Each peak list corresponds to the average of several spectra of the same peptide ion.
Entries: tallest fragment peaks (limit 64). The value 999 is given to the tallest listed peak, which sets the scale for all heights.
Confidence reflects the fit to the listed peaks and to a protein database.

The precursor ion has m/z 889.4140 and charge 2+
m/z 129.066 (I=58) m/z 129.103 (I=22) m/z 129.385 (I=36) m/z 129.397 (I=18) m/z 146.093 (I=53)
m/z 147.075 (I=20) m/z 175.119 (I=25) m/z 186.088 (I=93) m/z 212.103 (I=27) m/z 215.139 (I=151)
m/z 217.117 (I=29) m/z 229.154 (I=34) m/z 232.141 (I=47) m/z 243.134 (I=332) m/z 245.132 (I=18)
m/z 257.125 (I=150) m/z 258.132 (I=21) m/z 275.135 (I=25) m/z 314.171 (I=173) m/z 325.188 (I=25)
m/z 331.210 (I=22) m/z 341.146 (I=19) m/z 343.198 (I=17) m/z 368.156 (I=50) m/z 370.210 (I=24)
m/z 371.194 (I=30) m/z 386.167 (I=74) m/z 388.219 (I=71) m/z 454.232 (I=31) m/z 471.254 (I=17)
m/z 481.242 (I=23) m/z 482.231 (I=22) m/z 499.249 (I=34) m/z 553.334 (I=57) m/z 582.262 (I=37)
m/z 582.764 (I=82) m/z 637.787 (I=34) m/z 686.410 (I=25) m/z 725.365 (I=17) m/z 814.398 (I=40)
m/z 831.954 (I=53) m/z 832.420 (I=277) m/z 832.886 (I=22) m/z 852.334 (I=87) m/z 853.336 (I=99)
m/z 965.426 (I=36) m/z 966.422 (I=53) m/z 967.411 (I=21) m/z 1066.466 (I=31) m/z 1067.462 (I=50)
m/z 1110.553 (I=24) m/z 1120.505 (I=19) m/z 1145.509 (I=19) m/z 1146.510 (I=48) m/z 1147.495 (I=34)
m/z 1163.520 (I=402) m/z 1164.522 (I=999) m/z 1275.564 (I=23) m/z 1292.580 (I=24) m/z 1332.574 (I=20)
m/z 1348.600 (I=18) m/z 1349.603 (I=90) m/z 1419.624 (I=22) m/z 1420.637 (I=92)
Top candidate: IEAGQT[+14.0157]PVC[+57.0215]SETC[+57.0215]VGR 65%; IEAGQPT[+14.0157]VC[+57.0215]SETC[+57.0215]VGR 10%; none of these 25%
Identified fragments, assuming the first:
175.119 → y1+
232.141 → y2+
331.210 → y3+
1067.462 → y9+
1164.522 → y10+
582.764 → y10++
243.134 → b2+
314.171 → b3+
371.194 → b4+
499.249 → b5+
1146.510 → y10-H2O+
1147.495 → y10-NH3+
481.242 → b5-H2O+
482.231 → b5-NH3+
215.139 → a2+
343.198 → a4+
471.254 → a5+
129.066 → internal-AG
186.088 → internal-GQ
257.125 → internal-AGQ
386.167 → internal-EAGQ
258.132 → internal-AGQ 13C

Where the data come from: The sample comes from Escherichia coli. These are HCD spectra.